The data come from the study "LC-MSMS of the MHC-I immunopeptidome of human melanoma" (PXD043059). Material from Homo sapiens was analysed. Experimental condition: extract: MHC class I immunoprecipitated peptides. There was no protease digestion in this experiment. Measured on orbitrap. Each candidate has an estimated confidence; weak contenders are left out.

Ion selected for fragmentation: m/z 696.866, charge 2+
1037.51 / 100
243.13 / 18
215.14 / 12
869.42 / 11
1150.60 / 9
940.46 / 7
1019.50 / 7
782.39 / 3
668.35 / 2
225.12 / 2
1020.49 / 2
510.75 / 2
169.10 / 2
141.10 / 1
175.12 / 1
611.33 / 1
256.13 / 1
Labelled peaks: 175.12 = y1 | 611.33 = y5 | 668.35 = y6 | 869.42 = y8 | 940.46 = y9 | 1037.51 = y10 | 1150.60 = y11 | 243.13 = b2 | 1019.50 = y10-H2O | 1020.49 = y10-NH3 | 510.75 = y10-NH3^2 | 225.12 = b2-H2O | 215.14 = a2 | 141.10 = int(PA-CO) | 169.10 = int(PA) | 256.13 = int(PAS)
Candidate peptides:
1. EIIPASNGHEVAR | 0.99
Mods: none | Calculated mass: 1391.7157 Da | Intensity explained: 99% | Taxon: Homo sapiens | Neutral mass: 1391.717 Da | Order taken from the database: E1-I2, S6-N7, H9-A12